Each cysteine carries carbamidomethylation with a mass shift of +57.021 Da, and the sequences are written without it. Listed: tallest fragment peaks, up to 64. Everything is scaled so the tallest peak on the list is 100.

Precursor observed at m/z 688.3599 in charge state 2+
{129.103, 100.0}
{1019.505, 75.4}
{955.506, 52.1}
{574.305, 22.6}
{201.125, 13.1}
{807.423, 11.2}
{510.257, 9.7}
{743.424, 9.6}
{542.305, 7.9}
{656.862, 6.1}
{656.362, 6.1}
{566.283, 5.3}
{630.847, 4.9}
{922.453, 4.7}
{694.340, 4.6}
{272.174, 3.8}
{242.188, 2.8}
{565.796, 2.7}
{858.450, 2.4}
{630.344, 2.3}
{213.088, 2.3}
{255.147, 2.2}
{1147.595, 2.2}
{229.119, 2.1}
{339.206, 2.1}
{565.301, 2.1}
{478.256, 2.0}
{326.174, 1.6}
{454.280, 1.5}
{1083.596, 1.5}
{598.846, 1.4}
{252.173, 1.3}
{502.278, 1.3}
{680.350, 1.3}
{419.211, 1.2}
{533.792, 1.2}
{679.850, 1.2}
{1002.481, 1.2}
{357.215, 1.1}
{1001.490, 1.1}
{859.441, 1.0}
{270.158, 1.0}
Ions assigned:
- y2, 272.174
- y3, 419.211
- y4, 566.283
- y5, 694.340
- y6, 807.423
- y7, 922.453
- y8, 1019.505
- y8++, 510.257
- y9, 1147.595
- y9++, 574.305
- y10++, 630.847
- b2, 229.119
- b3, 357.215
- y2-NH3, 255.147
- y4-CH4SO, 502.278
- y5-CH4SO, 630.344
- y6-CH4SO, 743.424
- y7-CH4SO, 858.450
- y8-CH4SO, 955.506
- y8-H2O, 1001.490
- y8-NH3, 1002.481
- y8-CH4SO++, 478.256
- y9-CH4SO, 1083.596
- y9-CH4SO++, 542.305
- y9-H2O++, 565.301
- y9-NH3++, 565.796
- y10-CH4SO++, 598.846
- b3-H2O, 339.206
- a2, 201.125
- precursor-CH4SO++, 656.362
- precursor-NH3++, 679.850
- int(PD), 213.088
- int(IK), 242.188
- int(PDL), 326.174
- precursor-CH4SO++ isotope, 656.862
- precursor-NH3++ isotope, 680.350
Top candidate: DIKPDLQFM[Oxidation]PR [99%]
Modified residues: oxidation on M9
Explained intensity: 72%
Neutral mass: 1374.705 Da
Residues the ladder does not order: P10-R11

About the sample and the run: The sample comes from Homo sapiens. The proteins underwent trypsin digestion. Fragmentation = HCD.